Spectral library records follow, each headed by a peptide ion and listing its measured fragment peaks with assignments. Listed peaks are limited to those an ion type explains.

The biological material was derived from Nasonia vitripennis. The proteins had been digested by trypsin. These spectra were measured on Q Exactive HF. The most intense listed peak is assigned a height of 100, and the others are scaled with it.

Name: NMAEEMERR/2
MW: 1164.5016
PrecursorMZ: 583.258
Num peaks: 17
84.045 11 imm(E-H2O)
102.055 17 imm(E)
104.053 14 imm(M)
112.087 13 imm(R-NH3)
175.119 100 y(1)
218.096 50 a(2)
246.090 44 b(2)
317.127 19 b(3)
331.220 35 y(2)
360.675 17 y(5)++
460.716 15 y(7)++
526.235 12 y(8)++
574.744 89 precursor-NH3++
591.304 12 y(4)
703.320 15 y(5)-NH3
832.359 17 y(6)-NH3
920.429 14 y(7)
Reliability: 0.99

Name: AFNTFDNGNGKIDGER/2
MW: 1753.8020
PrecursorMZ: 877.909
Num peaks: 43
175.119 34 y(1)
188.103 10 NT-CO internal
191.118 37 a(2)
198.087 8 NT-H2O internal
216.098 18 NT internal
219.112 31 b(2)
262.119 11 FN internal
333.154 19 b(3)
361.182 100 y(3)
416.192 19 b(4)-H2O
434.203 22 b(4)
476.209 38 y(4)
478.194 7 NTFD internal
530.263 10 y(10)++
563.260 7 b(5)-H2O
587.777 7 y(11)++
589.293 37 y(5)
661.314 12 y(12)++
696.302 7 b(6)
711.831 27 y(13)++
717.387 7 y(6)
759.846 10 y(14)-H2O++
760.339 27 y(14)-NH3++
768.854 44 y(14)++
833.881 7 y(15)-NH3++
842.386 14 y(15)++
868.909 21 precursor-H2O++
869.394 49 precursor-NH3++
871.419 7 y(8)-NH3
888.453 13 y(8)
945.475 41 y(9)
1042.485 15 y(10)-NH3
1059.514 59 y(10)
1156.539 10 y(11)-H2O
1157.519 27 y(11)-NH3
1174.543 73 y(11)
1279.602 7 b(12)
1304.588 15 y(12)-NH3
1321.605 50 y(12)
1394.629 12 b(13)
1405.635 6 y(13)-NH3
1422.657 23 y(13)
1536.701 13 y(14)
Reliability: 0.99

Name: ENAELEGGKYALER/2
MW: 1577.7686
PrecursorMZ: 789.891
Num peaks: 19
136.076 12 imm(Y)
175.118 53 y(1)
226.082 11 b(2)-H2O
244.092 17 b(2)
297.117 30 b(3)-H2O
315.130 17 b(3)
426.159 15 b(4)-H2O
444.168 9 b(4)
557.254 9 b(5)
651.342 12 y(5)
668.343 15 y(12)++
780.880 72 precursor-H2O++
836.467 17 y(7)
893.484 100 y(8)
1004.504 14 y(9)-H2O
1022.528 90 y(9)
1135.598 38 y(10)
1264.640 30 y(11)
1335.703 12 y(12)
Reliability: 0.99

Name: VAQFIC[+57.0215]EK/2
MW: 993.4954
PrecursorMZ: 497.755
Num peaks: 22
72.081 37 imm(V)
84.045 6 imm(E-H2O)
84.081 13 imm(K-NH3)
86.097 100 imm(L/I)
101.071 12 imm(Q)
102.055 8 imm(E)
120.081 10 imm(F)
129.102 17 y(1)-H2O
130.086 5 y(1)-NH3
133.043 3 imm(C(cam))
143.118 14 a(2)
147.112 13 y(1)
171.113 8 b(2)
258.145 3 y(2)-H2O
276.157 3 y(2)
403.697 6 y(6)-H2O++
436.186 11 y(3)
549.270 7 y(4)
696.341 9 y(5)
807.367 4 y(6)-NH3
824.393 4 y(6)
895.432 4 y(7)
Reliability: 0.99

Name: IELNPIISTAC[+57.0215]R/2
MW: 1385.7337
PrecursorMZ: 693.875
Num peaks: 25
102.056 6 imm(E)
173.128 5 IS-CO internal
175.119 15 y(1)
183.112 7 IS-H2O internal
183.149 15 PI-CO internal
199.180 23 II-CO internal
200.139 7 LN-CO internal
201.123 7 IS internal
211.144 11 PI internal
215.139 31 a(2)
225.123 8 b(2)-H2O
227.175 12 II internal
228.134 17 LN internal
243.133 75 b(2)
325.189 6 LNP internal
339.165 4 ELN-H2O internal
356.218 14 b(3)
357.175 5 ELN internal
459.247 17 y(8)++
470.260 6 b(4)
507.229 6 y(4)
594.265 32 y(5)
707.349 29 y(6)
917.485 100 y(8)
1031.527 23 y(9)
Reliability: 0.99

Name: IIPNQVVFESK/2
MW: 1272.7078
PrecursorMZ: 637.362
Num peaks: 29
101.071 6 imm(Q)
120.081 23 imm(F)
129.102 31 y(1)-H2O
130.086 8 y(1)-NH3
147.113 18 y(1)
184.108 8 PN-CO internal
199.180 96 a(2)
212.103 37 PN internal
227.174 23 b(2)
228.135 3 QV internal
234.145 34 y(2)
243.108 6 NQ internal
340.161 28 PNQ internal
345.176 3 y(3)-H2O
363.188 4 y(3)
439.229 23 PNQV internal
510.251 31 y(4)
515.762 12 y(9)-NH3++
524.276 100 y(9)++
538.294 12 PNQVV internal
609.325 42 y(5)
685.364 3 PNQVVF internal
708.388 22 y(6)
819.422 10 y(7)-NH3
836.448 26 y(7)
933.469 3 y(8)-NH3
950.491 32 y(8)
1030.515 3 y(9)-NH3
1047.546 79 y(9)
Reliability: 0.99